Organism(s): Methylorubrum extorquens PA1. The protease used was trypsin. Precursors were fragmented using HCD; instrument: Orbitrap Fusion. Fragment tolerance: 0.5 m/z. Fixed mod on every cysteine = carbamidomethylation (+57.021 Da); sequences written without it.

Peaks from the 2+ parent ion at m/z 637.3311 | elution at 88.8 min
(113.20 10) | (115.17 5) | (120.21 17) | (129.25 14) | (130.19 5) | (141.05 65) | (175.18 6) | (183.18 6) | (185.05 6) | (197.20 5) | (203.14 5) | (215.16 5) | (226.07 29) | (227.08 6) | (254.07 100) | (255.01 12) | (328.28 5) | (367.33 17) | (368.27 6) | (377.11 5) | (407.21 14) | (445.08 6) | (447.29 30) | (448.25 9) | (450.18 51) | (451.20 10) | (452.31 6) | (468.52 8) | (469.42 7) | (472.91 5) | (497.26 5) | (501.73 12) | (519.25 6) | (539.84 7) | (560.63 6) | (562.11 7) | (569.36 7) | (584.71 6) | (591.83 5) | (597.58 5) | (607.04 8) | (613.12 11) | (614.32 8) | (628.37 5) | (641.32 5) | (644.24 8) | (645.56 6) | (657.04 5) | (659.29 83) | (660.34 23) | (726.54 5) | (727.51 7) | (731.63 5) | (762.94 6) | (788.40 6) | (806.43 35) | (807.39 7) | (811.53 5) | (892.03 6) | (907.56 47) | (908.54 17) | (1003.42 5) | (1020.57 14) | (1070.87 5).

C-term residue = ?
Arginine, R.

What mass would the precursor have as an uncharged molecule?
Computed: 1272.648 Da. Method: (m/z − 1.00728) × 2.

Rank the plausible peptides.
(+43.01)-PILTFPDGNTR, probability 0.85

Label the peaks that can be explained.
m/z 113.20: a1
m/z 120.21: imm F
m/z 141.05: b1
m/z 175.18: y1
m/z 226.07: a2
m/z 254.07: b2
m/z 367.33: b3
m/z 368.27: b3 isotope
m/z 447.29: y4
m/z 448.25: y4 isotope
m/z 450.18: b4-H2O
m/z 451.20: b4-H2O isotope
m/z 468.52: b4
m/z 501.73: y9-H2O^2
m/z 628.37: precursor-H2O^2
m/z 641.32: y6-H2O
m/z 659.29: y6
m/z 660.34: y6 isotope
m/z 788.40: y7-H2O
m/z 806.43: y7
m/z 807.39: y7 isotope
m/z 907.56: y8
m/z 908.54: y8 isotope
m/z 1020.57: y9

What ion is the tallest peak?
m/z 254.07 is assigned as b2, that is, the first 2 residues (PI), charge 1+.

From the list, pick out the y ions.
y1, y4, y6, y7, y8 and y9.